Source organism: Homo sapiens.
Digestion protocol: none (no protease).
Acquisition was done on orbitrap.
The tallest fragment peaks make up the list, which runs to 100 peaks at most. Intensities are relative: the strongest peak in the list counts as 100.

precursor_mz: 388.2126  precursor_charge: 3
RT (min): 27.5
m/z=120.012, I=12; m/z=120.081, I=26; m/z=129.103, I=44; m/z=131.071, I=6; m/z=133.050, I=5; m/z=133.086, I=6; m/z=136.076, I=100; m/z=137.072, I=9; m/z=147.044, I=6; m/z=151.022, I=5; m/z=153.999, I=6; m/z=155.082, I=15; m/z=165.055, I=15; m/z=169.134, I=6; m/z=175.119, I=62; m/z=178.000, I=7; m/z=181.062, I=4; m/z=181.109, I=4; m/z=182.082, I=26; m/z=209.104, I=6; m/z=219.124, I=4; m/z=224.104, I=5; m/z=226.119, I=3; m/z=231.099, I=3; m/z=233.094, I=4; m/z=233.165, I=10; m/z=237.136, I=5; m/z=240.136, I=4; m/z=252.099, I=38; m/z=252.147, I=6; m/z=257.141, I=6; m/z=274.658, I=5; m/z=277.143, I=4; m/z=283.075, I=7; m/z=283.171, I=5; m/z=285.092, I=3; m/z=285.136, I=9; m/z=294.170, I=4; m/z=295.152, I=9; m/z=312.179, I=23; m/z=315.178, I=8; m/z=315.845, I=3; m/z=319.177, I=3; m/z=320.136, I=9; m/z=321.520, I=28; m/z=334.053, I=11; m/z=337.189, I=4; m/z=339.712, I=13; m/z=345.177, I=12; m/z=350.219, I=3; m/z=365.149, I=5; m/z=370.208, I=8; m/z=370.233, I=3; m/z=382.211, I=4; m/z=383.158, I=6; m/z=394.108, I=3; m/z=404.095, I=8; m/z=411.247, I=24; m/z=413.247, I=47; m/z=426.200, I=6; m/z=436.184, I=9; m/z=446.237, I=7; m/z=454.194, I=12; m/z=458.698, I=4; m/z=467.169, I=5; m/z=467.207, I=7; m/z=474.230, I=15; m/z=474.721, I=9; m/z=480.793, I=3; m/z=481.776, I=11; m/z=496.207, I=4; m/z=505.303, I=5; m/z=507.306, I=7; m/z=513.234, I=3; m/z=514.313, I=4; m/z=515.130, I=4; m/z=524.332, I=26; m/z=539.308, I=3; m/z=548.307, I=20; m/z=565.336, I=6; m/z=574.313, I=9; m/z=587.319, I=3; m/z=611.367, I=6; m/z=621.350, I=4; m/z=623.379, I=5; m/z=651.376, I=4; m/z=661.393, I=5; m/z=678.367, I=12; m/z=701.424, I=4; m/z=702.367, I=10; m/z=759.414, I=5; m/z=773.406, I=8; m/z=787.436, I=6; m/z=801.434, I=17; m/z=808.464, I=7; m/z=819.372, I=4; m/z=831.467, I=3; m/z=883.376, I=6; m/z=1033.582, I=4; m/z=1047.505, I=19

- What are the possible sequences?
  {"EAHFLPRHR": "99%"}

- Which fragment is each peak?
  175.119 is y1 | 413.247 is y6^2 | 321.520 is y7^3 | 120.081 is F immonium | 312.179 is y2 | 548.307 is y4-NH3 | 339.712 is y5^2 | 481.776 is y7^2 | 295.152 is y2-NH3 | 320.136 is b3-H2O | 808.464 is y6-NH3 | 467.207 is b4-H2O | 565.336 is y4 | 283.171 is y4^2 | 274.658 is y4-NH3^2 | 661.393 is y5-NH3 | 1033.582 is y8 | 382.211 is prec-H2O^3 | 294.170 is y2-H2O | 514.313 is FLPR internal
Apparently also in the isolation window: RTSEIYVHR, 3+, precursor 387.54. Ions: 411.247 is y3 | 474.230 is b4 | 574.313 is y4 | 587.319 is b5